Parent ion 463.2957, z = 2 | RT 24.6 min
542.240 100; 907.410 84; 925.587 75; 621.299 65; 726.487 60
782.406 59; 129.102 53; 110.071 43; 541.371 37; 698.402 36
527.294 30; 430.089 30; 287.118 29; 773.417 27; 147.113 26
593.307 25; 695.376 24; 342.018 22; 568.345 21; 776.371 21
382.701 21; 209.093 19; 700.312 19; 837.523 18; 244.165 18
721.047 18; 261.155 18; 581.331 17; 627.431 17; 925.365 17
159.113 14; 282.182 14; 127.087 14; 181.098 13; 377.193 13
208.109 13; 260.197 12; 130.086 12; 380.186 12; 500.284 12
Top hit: AQGKPLALK - very likely
Elemental formula: C42H76N12O11 | Error: +1.3 ppm | Bond coverage: 4 of 8 | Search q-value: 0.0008 | Source protein: Ran GTPase-activating protein 1 (RANGAP1, P46060) | Residues: 175-183 | Species: Homo sapiens | Order not fixed by the main ion series: A1-Q2, G3-K4, P5-A7
Annotation: 129.10 [y1-H2O], 130.09 [y1-NH3], 147.11 [y1], 260.20 [y2], 541.37 [y5], 726.49 [y7], 837.52 [y8-NH3], 925.59 [prec]

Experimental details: organism=Homo sapiens. No protease was used to prepare these peptides. Measured on Orbitrap Ascend.